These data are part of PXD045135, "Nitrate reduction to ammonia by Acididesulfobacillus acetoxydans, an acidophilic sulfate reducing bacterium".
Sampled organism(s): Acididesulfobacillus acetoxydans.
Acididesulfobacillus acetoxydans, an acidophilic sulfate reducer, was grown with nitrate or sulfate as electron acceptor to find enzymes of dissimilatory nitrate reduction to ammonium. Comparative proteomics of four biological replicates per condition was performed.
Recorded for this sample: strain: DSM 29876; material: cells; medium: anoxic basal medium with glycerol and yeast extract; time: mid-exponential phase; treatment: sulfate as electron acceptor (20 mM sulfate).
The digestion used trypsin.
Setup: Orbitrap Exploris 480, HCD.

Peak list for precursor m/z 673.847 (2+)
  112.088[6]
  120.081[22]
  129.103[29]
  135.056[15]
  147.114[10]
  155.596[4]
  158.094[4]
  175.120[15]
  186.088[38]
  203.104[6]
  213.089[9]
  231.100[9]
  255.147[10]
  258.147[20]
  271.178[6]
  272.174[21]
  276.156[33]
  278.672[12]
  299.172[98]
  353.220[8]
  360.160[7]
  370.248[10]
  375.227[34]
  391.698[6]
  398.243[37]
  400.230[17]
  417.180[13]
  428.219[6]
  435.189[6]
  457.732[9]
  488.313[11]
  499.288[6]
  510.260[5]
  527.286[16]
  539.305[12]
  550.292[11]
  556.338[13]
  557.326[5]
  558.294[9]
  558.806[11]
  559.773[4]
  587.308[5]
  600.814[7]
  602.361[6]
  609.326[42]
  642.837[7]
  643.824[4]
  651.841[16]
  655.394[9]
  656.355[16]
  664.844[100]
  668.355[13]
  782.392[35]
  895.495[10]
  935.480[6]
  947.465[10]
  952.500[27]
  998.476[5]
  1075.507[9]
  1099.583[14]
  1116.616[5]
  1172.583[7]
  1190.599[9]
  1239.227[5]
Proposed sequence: ETFGLNERQPR
Confidence: very high
Other candidates: none
Theoretical neutral mass: 1345.6739 Da
Bond coverage: 7 of 10
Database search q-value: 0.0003
From protein: Molybdopterin molybdenumtransferase (DEACI_1417, A0A8S0W7T0)
Location: 71-81
Organism: Acididesulfobacillus acetoxydans
Residues the ladder does not order: F3-G4, L5-E7
Fragment assignments: 175.120 [y(1)], 272.174 [y(2)], 400.230 [y(3)], 556.338 [y(4)], 1116.616 [y(9)], 558.806 [y(9)^2], 609.326 [y(10)^2], 231.100 [b(2)], 435.189 [b(4)], 947.465 [b(8)], 1075.507 [b(9)], 1172.583 [b(10)], 158.094 [y(1)-NH3], 255.147 [y(2)-NH3], 539.305 [y(4)-NH3], 668.355 [y(5)-NH3], 782.392 [y(6)-NH3], 391.698 [y(6)-NH3^2], 895.495 [y(7)-NH3], 952.500 [y(8)-NH3], 1099.583 [y(9)-NH3], 550.292 [y(9)-NH3^2], 600.814 [y(10)-NH3^2], 213.089 [b(2)-H2O], 360.160 [b(3)-H2O], 417.180 [b(4)-H2O], 203.104 [a(2)], 664.844 [precursor-H2O^2], 112.088 [immonium R-NH3], 120.081 [immonium F]